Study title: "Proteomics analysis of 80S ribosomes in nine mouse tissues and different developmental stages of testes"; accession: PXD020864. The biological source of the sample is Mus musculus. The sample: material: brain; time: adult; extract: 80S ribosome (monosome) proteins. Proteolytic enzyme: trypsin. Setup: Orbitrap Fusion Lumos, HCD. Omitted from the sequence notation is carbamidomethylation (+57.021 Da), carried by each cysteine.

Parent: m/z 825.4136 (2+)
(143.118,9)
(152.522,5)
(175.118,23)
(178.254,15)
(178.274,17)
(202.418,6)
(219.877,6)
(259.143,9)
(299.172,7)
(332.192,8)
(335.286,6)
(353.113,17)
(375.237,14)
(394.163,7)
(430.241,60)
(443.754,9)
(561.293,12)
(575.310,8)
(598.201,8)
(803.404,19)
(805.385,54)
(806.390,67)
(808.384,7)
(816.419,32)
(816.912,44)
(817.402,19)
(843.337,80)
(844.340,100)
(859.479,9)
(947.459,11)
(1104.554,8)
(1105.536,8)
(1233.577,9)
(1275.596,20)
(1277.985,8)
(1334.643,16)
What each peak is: 175.118 y1, 375.237 y3, 575.310 y5, 859.479 y7, 430.241 y7^2, 561.293 y9^2, 299.172 b3, 947.459 b8, 1275.596 b11, 259.143 y2-17, 1104.554 y9-17, 1233.577 y10-17, 1334.643 y11-17, 143.118 a2, 816.419 precursor-18^2, 816.912 precursor-17^2
Peptide: VAQTEFDRQAEVTR
Assignment confidence: 99%
Close rivals: none
Mods: none; Elemental formula: C69H112N22O25; Intensity explained: 38%; Protein: Endophilin-B2 (Sh3glb2, Q8R3V5); Position in protein: 223-236; Species: Mus musculus; Measured neutral mass: 1648.813 Da; Order not shown by the fragments: V1-Q3, T4-E5, F6-D7, A10-E11, V12-T13